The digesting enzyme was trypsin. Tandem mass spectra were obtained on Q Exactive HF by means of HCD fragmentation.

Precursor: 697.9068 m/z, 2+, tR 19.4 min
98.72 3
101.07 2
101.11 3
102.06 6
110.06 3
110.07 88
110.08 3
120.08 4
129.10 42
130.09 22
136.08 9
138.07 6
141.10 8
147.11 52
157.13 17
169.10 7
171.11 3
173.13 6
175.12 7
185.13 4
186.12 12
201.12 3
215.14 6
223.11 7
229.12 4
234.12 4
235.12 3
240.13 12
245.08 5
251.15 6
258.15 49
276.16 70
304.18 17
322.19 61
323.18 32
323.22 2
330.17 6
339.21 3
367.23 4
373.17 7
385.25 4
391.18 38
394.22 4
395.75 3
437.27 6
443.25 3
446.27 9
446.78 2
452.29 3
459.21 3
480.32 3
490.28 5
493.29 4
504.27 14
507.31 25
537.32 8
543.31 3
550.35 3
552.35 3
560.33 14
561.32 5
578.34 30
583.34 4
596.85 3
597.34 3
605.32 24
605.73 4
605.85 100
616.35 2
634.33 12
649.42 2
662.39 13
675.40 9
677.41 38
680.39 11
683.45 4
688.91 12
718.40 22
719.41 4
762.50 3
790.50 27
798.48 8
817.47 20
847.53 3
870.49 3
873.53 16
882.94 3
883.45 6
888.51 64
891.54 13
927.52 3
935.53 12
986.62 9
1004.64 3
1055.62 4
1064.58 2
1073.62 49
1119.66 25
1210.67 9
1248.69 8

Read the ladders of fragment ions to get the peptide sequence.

The neutral mass of the precursor (m/z 697.9068, 2+) is 1393.799 Da.

y series from the C-terminal end, starting value H2O + H+ (19.018):
y1 147.11: +128.09 = K
y2 276.16: +129.05 = E
y3 391.18: +115.02 = D
y4 504.27: +113.09 = L/I
y5 605.32: +101.05 = T
y6 718.40: +113.08 = L/I
y7 817.47: +99.07 = V
y8 888.51: +71.04 = A
y9 1073.62: +185.11 = K(+57.02)
y10 1210.67: +137.05 = H
The last y ion falls 184.14 short of MH+, which corresponds to a gap, perhaps A + L/I

b ions read from the N-terminal end; the starting point is a proton (1.007):
b2 185.13: +184.12 = a gap, perhaps A + L/I
b3 322.19: +137.06 = H
b4 507.31: +185.12 = K(+57.02)
b5 578.34: +71.03 = A
b6 677.41: +99.07 = V
b7 790.50: +113.09 = L/I
b8 891.54: +101.04 = T
b9 1004.64: +113.10 = L/I
b10 1119.66: +115.02 = D
Subtracting water and the last b ion from MH+: 257.14 = a gap, perhaps A + W, or E + K, or R + T

These singly charged ions give only part of the sequence: [gap 184.12]HK(+57.02)AVLTLDEK. L stands for leucine or isoleucine, which have the same mass.

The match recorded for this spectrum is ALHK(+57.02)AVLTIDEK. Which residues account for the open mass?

- AL: calculated 184.121, observed 184.12
Peptide mass: 1393.793 Da (calculated).

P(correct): 0.90
Assigned peaks:
imm K	101.11
imm E	102.06
imm H	110.07
y1-18	129.10
y1-17	130.09
y1	147.11
a2	157.13
int(AV)	171.11
b2	185.13
int(ID-28)	201.12
int(LT)	215.14
int(ID)	229.12
int(DE)	245.08
int(LH)	251.15
y2-18	258.15
y2	276.16
b3-18	304.18
b3	322.19
int(HK(+57.02))	323.18
int(TID)	330.17
b6(2+)	339.21
y3-18	373.17
int(AVLT)	385.25
y3	391.18
int(HK(+57.02)A)	394.22
b7(2+)	395.75
b8-18(2+)	437.27
int(LTID)	443.25
b8(2+)	446.27
b4-17	490.28
int(HK(+57.02)AV)	493.29
y4	504.27
b4	507.31
y9(2+)	537.32
a5	550.35
b10(2+)	560.33
b5-17	561.32
b5	578.34
y5	605.32
y10(2+)	605.85
a6	649.42
y11(2+)	662.39
b6	677.41
p-18(2+)	688.91
y6	718.40
a7	762.50
b7	790.50
y7	817.47
b8-18	873.53
y8	888.51
b8	891.54
b9-18	986.62
b9	1004.64
y9-18	1055.62
y9	1073.62
b10	1119.66
y10	1210.67